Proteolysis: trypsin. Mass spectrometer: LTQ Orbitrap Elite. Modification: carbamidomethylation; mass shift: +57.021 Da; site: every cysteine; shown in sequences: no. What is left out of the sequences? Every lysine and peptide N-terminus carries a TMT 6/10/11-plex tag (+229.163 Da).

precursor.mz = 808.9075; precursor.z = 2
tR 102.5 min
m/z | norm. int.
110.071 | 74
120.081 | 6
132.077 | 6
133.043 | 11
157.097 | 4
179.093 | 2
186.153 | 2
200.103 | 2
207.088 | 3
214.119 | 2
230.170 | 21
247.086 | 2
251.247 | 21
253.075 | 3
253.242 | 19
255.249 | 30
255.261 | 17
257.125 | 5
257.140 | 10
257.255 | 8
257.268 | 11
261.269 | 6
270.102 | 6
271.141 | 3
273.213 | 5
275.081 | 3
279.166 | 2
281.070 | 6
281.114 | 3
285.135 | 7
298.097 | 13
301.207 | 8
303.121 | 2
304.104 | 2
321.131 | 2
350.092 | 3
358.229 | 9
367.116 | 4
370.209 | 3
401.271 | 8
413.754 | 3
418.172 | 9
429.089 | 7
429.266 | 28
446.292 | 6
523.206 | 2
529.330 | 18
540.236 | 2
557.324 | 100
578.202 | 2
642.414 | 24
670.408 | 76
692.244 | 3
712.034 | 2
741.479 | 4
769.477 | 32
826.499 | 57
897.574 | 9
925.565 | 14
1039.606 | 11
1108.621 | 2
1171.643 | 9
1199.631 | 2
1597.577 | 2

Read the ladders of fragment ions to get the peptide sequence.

Precursor m/z = 808.9075, charge = 2+, neutral mass = 1615.800 Da.

Start at 19.018 (water plus a proton) and follow the y series from the C-terminus:
y2 281.114: +262.096 = a gap, perhaps D + F, or M + M
y3 418.172: +137.058 = H
y4 578.202: +160.030 = C(+57.02)
y5 692.244: +114.042 = N
Beyond the last y ion, up to the whole peptide (MH+): 924.56 = unidentified residues

For the b series, read from the N-terminus and start from a proton (1.007):
b1 301.207: +300.200 = A with the terminal +229.16
b2 358.229: +57.022 = G
b3 429.266: +71.037 = A
b4 557.324: +128.058 = Q
b5 670.408: +113.084 = L/I
b6 769.477: +99.069 = V
b7 826.499: +57.022 = G
b8 925.565: +99.066 = V
b9 1039.606: +114.041 = N
b10 1199.631: +160.025 = C(+57.02)
From the final b ion to the whole peptide (MH+ minus water): 399.17 = unidentified residues

The steps fix AGAQLVGVNCH<262.096>, where a mass stands for residues that they leave open. Leu and Ile weigh the same, so both are written L.

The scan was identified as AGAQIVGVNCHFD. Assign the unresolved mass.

262.096: FD, 262.095 by calculation
Whole peptide: calculated 1615.798 Da, measured 1615.800.

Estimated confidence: firm, 99%
Labelled peaks:
immonium H: 110.07
immonium F: 120.08
immonium C(cam): 133.04
internal VG: 157.10
internal AQ: 200.10
internal VN: 214.12
whole tag: 230.17
internal NC-CO: 247.09
internal GAQ: 257.13
internal HF-CO: 257.14
internal CH-CO: 270.10
internal GVN: 271.14
a1+: 273.21
internal NC: 275.08
y2+: 281.11
internal HF: 285.14
internal CH: 298.10
b1+: 301.21
b2+: 358.23
internal GAQI: 370.21
a3+: 401.27
y3+: 418.17
b3+: 429.27
a4+: 529.33
b4+: 557.32
y4+: 578.20
a5+: 642.41
b5+: 670.41
y5+: 692.24
a6+: 741.48
b6+: 769.48
b7+: 826.50
a8+: 897.57
b8+: 925.57
b9+: 1039.61
a10+: 1171.64
b10+: 1199.63